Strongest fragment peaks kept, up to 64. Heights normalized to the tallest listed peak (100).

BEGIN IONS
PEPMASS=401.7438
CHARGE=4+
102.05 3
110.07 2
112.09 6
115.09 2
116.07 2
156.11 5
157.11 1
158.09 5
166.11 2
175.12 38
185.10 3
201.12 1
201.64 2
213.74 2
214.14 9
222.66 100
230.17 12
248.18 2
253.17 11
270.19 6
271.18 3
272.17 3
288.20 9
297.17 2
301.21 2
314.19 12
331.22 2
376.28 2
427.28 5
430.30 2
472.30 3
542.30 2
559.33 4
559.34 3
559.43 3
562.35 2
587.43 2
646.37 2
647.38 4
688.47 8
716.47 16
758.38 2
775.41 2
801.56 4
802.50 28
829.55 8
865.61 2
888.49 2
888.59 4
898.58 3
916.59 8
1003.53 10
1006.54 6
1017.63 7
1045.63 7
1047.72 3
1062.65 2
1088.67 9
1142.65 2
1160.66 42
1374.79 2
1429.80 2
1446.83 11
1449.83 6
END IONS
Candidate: [TMT6plex]-K[TMT6plex]ELSEDIRR [99%]
PTMs: a TMT 6/10/11-plex tag on the N-terminus and a TMT 6/10/11-plex tag on K1
Chemical formula: C63[13C]8H124N18[15N]2O21
Monoisotopic mass: 1602.9459 Da
Error: +0.1 ppm
Share of listed intensity explained: 69%
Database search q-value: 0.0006
Measured neutral mass: 1602.946 Da
Peak assignments:
* 175.12 = y1
* 331.22 = y2
* 166.11 = y2++
* 222.66 = y3++
* 559.33 = y4
* 775.41 = y6
* 888.49 = y7
* 587.43 = b1
* 716.47 = b2
* 829.55 = b3
* 916.59 = b4
* 1045.63 = b5
* 1160.66 = b6
* 157.11 = y1-H2O
* 158.09 = y1-NH3
* 314.19 = y2-NH3
* 427.28 = y3-NH3
* 214.14 = y3-NH3++
* 542.30 = y4-NH3
* 758.38 = y6-NH3
* 898.58 = b4-H2O
* 1142.65 = b6-H2O
* 559.43 = a1
* 688.47 = a2
* 801.56 = a3
* 888.59 = a4
* 1017.63 = a5
* 201.12 = int LS
* 270.19 = int IR
* 102.05 = imm E
* 112.09 = imm R-NH3
* 230.17 = intact tag

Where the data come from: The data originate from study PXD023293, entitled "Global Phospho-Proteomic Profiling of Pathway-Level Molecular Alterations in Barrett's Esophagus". The sample comes from Homo sapiens. Pilot study mapping proteome and phosphoproteome changes in Barrett's esophagus lesions versus paired adjacent normal squamous tissue and biopsies from non-Barrett's patients. Two cohorts of ten biopsies each (discovery, deeply fractionated; validation, shallow) were TMT-multiplexed, with phosphopeptide enrichment. Experimental condition: material: esophageal biopsy; multiplexed: Barrett's esophagus, paired adjacent normal and non-Barrett's control biopsies. The proteins were cleaved with trypsin. MS instrument: Q Exactive HF-X. The peak lists were processed by MaxQuant, which moves fragments of known charge to their 1+ m/z.